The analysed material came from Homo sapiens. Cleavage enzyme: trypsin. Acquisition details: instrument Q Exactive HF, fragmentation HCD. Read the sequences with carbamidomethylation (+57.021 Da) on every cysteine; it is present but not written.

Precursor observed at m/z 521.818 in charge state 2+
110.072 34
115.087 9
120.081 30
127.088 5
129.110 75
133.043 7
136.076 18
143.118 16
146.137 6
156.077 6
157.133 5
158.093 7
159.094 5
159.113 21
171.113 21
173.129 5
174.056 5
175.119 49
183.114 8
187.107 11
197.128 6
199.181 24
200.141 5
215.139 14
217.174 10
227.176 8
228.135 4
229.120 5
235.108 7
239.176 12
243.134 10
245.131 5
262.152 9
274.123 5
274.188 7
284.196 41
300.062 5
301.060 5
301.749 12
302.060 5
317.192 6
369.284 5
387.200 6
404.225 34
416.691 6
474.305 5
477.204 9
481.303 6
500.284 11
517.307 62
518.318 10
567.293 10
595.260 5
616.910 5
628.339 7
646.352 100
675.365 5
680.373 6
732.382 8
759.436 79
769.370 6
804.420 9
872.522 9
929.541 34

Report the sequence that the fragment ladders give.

The neutral mass is 1041.621 Da for the 2+ precursor at m/z 521.818.

y-ion series, C-terminus onward, starting at 19.018 (water plus a proton):
y1 175.119: +156.101 = R
y3 317.192: +142.073 = possibly A + A
y4 404.225: +87.033 = S
y5 517.307: +113.082 = L/I
y6 646.352: +129.045 = E
y7 759.436: +113.084 = L/I
y8 872.522: +113.086 = L/I
y9 929.541: +57.019 = G
Gap between the last y ion and the whole peptide (MH+): 113.09 = L/I

b series | from N-terminus | start H+ (1.007):
b2 171.113: +170.106 = a gap that could be A + V, or G + L/I
b3 284.196: +113.083 = L/I

Together the steps give LGLLELS<gap 142.073>R, with each open stretch written as its mass. Read L as L or I.

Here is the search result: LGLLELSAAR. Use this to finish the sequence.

The gap of 142.073 is AA, calculated 142.074.
Whole peptide: calculated 1041.618 Da, measured 1041.621.

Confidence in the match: firm, 99%
Labelled peaks: 175.119 -> y1, 317.192 -> y3, 404.225 -> y4, 517.307 -> y5, 646.352 -> y6, 759.436 -> y7, 872.522 -> y8, 929.541 -> y9, 171.113 -> b2, 284.196 -> b3, 158.093 -> y1-NH3, 387.200 -> y4-NH3, 500.284 -> y5-NH3, 628.339 -> y6-H2O, 143.118 -> a2, 199.181 -> int LL-CO, 215.139 -> int LE-CO, 227.176 -> int LL, 243.134 -> int LE